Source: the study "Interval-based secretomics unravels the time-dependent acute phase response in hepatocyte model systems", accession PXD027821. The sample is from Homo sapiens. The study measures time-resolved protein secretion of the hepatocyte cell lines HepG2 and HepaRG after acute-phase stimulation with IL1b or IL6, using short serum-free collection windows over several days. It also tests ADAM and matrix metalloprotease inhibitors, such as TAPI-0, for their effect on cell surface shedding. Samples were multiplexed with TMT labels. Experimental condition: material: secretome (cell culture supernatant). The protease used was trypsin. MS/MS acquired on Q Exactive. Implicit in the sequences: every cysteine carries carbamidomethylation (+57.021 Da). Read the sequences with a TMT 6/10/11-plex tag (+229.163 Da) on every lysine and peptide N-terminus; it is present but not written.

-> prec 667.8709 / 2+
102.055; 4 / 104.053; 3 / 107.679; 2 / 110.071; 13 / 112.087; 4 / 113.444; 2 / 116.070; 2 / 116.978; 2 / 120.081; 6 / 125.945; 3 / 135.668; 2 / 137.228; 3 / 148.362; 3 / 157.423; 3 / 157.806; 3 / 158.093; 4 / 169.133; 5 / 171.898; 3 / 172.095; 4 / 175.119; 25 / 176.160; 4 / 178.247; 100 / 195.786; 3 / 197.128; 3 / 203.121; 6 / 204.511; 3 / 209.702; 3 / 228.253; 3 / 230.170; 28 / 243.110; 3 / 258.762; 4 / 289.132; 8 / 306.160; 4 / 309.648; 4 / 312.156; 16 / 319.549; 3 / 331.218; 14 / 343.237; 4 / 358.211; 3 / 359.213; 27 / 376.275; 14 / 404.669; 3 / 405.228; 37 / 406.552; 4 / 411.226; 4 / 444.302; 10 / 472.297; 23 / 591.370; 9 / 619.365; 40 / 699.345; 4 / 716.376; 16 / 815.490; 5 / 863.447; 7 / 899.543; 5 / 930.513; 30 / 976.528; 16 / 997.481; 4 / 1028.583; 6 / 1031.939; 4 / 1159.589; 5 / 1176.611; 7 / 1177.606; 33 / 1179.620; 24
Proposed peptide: ELFPVDVMR - near certain
Modifications: only the fixed ones
Calculated monoisotopic mass: 1333.7267 Da
Precursor mass error: +0.4 ppm
Bond coverage: 7 of 8
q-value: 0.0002
Organism: Homo sapiens
Observed mass: 1333.727 Da
Order not shown by the fragments: P4-V5
Fragment annotation:
mz,ion
102.055,Imm-E
104.053,Imm-M
112.087,Imm-R-NH3
120.081,Imm-F
158.093,y1-NH3
169.133,int. PV-CO
175.119,y1
197.128,int. PV
230.170,intact tag
289.132,y2-NH3
306.160,y2
312.156,int. PVD
331.218,a1
358.211,int. LFP
359.213,b1
405.228,y3
411.226,int. PVDV
444.302,a2
472.297,b2
591.370,a3
619.365,b3
699.345,y6-NH3
716.376,y6
815.490,b5
863.447,y7
930.513,b6
976.528,y8